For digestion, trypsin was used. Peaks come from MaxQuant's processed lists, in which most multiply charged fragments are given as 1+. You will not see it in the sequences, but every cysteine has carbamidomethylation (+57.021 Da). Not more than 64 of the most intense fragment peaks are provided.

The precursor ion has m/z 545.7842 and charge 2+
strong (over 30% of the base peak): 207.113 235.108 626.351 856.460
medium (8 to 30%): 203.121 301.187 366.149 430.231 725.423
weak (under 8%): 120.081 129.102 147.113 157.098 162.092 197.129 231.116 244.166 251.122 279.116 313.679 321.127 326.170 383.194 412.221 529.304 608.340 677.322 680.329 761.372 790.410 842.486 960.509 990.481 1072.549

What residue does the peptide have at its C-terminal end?
Lysine, written K.

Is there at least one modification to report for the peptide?
Nope.

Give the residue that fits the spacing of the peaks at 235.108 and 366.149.
The interval measures 131.041 and matches methionine (M), residue mass 131.040.

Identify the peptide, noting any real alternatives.
SFMVPVEGPK
Probability: 99%
Next best: -

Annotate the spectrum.
- y1, 147.113
- y2, 244.166
- y3, 301.187
- y4, 430.231
- y5, 529.304
- y6, 626.351
- y6 2+, 313.679
- y7, 725.423
- y8, 856.460
- b2, 235.108
- b3, 366.149
- y1-H2O, 129.102
- y4-H2O, 412.221
- y6-H2O, 608.340
- a2, 207.113
- internal VP, 197.129
- internal MV-CO, 203.121
- internal MV, 231.116
- internal FM-CO, 251.122
- internal FM, 279.116
- internal PVE, 326.170
- internal PVEG, 383.194
- imm. F, 120.081

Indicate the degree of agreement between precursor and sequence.
Taking 545.7837 as the calculated m/z, the error equals +0.9 ppm.

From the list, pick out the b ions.
b2 and b3.

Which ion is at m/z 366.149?
What appears at m/z 366.149 is b3, namely the first 3 residues (SFM), charge 1+.

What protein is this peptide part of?
E3 ubiquitin-protein ligase RBBP6 isoform X1 (LOC118264017, A0A9R0EGB7, Spodoptera frugiperda), residues 186 to 195 (not unique: other genes encoding it, 2).